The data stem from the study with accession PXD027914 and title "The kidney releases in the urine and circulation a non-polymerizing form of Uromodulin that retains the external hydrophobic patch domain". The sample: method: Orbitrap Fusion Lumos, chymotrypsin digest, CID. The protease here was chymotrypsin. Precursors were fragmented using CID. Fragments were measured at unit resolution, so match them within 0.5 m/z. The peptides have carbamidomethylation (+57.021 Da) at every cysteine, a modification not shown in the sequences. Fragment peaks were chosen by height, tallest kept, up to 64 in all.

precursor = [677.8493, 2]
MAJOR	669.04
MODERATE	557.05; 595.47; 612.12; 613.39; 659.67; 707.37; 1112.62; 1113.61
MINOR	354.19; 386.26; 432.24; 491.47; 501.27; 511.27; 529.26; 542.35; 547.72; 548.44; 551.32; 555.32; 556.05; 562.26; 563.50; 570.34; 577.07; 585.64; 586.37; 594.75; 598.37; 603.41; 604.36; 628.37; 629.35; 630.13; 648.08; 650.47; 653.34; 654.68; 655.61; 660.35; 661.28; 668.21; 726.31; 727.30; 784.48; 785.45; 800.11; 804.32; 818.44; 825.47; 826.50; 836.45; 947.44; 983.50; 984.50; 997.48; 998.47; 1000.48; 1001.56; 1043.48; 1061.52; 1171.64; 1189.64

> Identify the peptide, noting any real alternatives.
- ELEFEGVKEKF | 99%

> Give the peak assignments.
  501.27 b4-H2O
  551.32 y4
  557.05 y9 2+
  595.47 b10 2+
  613.39 y10 2+
  650.47 y5
  669.04 parent-H2O 2+
  707.37 y6
  804.32 b7
  818.44 y7-H2O
  836.45 y7
  983.50 y8
  984.50 y8 M+1
  1043.48 b9-H2O
  1061.52 b9
  1112.62 y9
  1113.61 y9 M+1
  1171.64 b10-H2O
  1189.64 b10

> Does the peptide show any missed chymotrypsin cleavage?
Number missed: 2, directly after L2 and F4.

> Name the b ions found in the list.
b7, b9 and b10.

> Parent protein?
V-type proton ATPase catalytic subunit A (ATP6V1A, P38606), residues 193 to 203.

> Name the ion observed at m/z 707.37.
The peak at m/z 707.37 belongs to y6, i.e. the last 6 residues (GVKEKF), charge 1+.